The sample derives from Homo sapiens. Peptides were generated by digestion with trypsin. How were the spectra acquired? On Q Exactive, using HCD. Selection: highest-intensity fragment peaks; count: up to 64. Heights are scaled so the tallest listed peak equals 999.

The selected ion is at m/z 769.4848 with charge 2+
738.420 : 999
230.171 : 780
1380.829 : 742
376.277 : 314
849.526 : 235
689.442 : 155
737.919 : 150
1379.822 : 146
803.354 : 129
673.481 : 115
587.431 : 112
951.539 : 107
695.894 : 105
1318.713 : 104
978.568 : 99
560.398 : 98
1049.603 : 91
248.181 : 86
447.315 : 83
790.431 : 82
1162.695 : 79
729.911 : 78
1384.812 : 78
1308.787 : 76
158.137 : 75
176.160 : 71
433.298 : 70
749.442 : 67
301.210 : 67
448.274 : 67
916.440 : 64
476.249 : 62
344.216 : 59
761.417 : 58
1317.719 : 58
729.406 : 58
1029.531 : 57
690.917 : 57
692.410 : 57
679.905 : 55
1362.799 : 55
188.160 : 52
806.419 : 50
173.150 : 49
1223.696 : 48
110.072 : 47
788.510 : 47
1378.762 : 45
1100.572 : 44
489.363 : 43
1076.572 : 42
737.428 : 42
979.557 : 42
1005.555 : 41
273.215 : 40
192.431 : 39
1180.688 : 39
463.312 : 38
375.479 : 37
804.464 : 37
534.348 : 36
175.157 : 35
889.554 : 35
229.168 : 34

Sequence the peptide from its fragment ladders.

The 2+ precursor ion, m/z 769.4848, has neutral mass 1536.955 Da.

y series, C-terminal end first, starting from the mass of water plus a proton (19.018):
y1 376.277: +357.259 = K(+229.16)
y2 489.363: +113.086 = L/I
y3 560.398: +71.035 = A
y4 689.442: +129.044 = E
y5 804.464: +115.022 = D
y6 951.539: +147.075 = F
Remainder from the last y ion to MH+: 586.42 = K(+229.16) with the terminal +229.16

b series from the N-terminal end, starting value H+ (1.007):
b1 587.431: +586.424 = K(+229.16) with the terminal +229.16
b3 849.526: +262.095 = a gap, perhaps D + F, or M + M
b4 978.568: +129.042 = E
b5 1049.603: +71.035 = A
b6 1162.695: +113.092 = L/I
What is left from the last b ion to MH+ less water: 357.26 = K(+229.16)

matched_peptide = [TMT6plex]-K[TMT6plex]FDEALK[TMT6plex]; calculated_mass = 1536.948 Da. Telling L from I takes more than these masses.

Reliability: almost certain
Assignments:
intact tag	230.17
y1	376.28
y2	489.36
y3	560.40
b1	587.43
y4	689.44
y5	804.46
b3	849.53
y6	951.54
b4	978.57
b5	1049.60
b6	1162.70